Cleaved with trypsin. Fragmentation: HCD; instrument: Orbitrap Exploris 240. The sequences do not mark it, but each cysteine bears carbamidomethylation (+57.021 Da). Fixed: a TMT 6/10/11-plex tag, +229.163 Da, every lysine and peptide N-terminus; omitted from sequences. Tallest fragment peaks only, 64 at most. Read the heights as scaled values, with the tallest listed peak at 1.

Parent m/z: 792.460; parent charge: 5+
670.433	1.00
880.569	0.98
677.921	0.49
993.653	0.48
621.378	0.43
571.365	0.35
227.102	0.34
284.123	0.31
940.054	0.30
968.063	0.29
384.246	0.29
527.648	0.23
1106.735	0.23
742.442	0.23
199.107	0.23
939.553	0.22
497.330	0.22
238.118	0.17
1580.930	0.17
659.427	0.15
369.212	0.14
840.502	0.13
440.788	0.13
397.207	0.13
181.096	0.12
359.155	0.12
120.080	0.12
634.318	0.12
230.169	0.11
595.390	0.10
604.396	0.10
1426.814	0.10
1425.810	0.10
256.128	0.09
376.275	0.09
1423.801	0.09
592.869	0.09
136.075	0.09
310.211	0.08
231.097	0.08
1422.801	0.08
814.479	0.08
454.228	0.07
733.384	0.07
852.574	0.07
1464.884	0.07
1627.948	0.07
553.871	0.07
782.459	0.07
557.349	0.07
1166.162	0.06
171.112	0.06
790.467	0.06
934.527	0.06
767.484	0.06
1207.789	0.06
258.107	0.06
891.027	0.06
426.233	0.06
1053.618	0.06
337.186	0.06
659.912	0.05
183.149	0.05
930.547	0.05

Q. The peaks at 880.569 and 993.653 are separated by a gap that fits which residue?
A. Between the peaks lies a gap of 113.084, matching leucine or isoleucine (L/I), for which the residue mass is 113.084.

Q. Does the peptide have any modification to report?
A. No, none.

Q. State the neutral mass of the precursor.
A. 3957.264 Da, found by subtracting 1.00728 from the m/z and multiplying the difference by 5.

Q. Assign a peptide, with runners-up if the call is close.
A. LLDVPILLTEQYPEGLGPTVPELGAQGIRPVSK
Confidence: 99%
Other possibilities: nothing close

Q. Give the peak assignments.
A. 136.075 Imm-Y, 171.112 GL internal, 181.096 PT-H2O internal, 199.107 PT internal, 227.102 PE internal, 230.169 intact tag, 231.097 TE internal, 238.118 GPT-H2O internal, 256.128 GPT internal, 258.107 EQ internal, 284.123 PEG internal, 310.211 y6+++, 359.155 TEQ internal, 369.212 LGPT internal, 376.275 y1, 397.207 PEGL internal, 454.228 PEGLG internal, 527.648 y13+++, 557.349 y8++, 571.365 b3, 592.869 y9++, 621.378 y10++, 659.427 y4, 670.433 b4, 677.921 y11++, 742.442 y12++, 767.484 b5, 782.459 y13-NH3++, 840.502 y14++, 852.574 a6, 880.569 b6, 891.027 y15++, 930.547 y16-H2O++, 939.553 y16++, 940.054 y16++ isotope, 968.063 y17++, 993.653 b7, 1106.735 b8, 1166.162 y21++, 1207.789 b9, 1464.884 b11, 1580.930 y13, 1627.948 b12

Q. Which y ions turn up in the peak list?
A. y1, y4, y6, y8, y9, y10, y11, y12, y13, y14, y15, y16, y17 and y21.

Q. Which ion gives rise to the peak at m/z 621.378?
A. Peak m/z 621.378 -> y10++: the last 10 residues (GAQGIRPVSK), charge 2+.

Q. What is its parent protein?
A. Isochorismatase domain-containing protein 2A (Isoc2a, P85094), residues 50 to 82.

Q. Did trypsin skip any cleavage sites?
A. Zero missed sites.